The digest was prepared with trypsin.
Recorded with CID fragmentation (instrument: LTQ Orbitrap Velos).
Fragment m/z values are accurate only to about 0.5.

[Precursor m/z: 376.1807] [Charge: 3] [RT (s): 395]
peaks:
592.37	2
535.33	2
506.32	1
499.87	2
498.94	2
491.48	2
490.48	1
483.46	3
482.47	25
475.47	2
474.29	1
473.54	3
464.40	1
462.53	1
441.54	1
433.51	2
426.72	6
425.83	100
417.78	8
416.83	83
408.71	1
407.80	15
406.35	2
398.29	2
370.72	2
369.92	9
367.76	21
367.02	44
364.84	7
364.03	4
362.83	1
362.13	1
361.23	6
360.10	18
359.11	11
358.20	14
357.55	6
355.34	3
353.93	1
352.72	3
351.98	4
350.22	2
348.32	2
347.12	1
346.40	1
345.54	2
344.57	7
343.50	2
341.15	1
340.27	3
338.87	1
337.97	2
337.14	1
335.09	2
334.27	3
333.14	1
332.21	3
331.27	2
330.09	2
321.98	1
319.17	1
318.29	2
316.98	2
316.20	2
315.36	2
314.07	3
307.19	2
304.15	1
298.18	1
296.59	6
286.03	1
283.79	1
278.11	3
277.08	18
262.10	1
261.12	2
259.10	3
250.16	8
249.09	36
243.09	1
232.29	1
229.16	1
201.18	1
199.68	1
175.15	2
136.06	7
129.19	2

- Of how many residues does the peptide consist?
  Residues: 10.

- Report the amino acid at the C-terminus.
  Lysine, i.e. K.

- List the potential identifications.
  YIEEGHHGGK (confident)

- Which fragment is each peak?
  261.12: y3
425.83: y8++
482.47: y9++
277.08: b2
416.83: y8-H2O++
249.09: a2

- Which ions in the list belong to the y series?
  y3, y8 and y9.

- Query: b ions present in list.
  b2.

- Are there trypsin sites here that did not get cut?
  There are none.

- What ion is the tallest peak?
  The identity of the m/z 425.83 peak is y8++: the last 8 residues (EEGHHGGK), charge 2+.